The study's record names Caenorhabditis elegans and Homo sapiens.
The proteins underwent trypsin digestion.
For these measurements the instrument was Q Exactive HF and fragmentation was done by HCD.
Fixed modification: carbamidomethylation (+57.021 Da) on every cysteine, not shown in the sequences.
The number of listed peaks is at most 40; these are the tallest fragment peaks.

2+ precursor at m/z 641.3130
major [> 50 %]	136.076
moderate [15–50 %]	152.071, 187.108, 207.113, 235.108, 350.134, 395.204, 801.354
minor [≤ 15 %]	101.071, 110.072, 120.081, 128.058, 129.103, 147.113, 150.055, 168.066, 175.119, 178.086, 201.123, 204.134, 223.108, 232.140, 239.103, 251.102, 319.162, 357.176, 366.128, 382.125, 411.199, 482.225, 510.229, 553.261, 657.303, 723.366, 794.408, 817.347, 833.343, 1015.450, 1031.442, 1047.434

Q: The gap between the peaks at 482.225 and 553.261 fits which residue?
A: Gap 71.036: alanine (A), residue mass 71.037.

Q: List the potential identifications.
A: LDQMAGLAYN[Deamidated]GK (prob. 99%)

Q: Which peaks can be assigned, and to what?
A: 136.076: imm. Y, 350.134: int AYN[Deamidated], 187.108: y2-NH3, 101.071: imm. Q, 204.134: y2, 794.408: y8, 201.123: a2, 357.176: b3, 319.162: y3, 129.103: y1-H2O, 723.366: y7, 553.261: y5, 147.113: y1, 482.225: y4

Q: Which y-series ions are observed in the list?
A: y1, y2, y3, y4, y5, y7 and y8.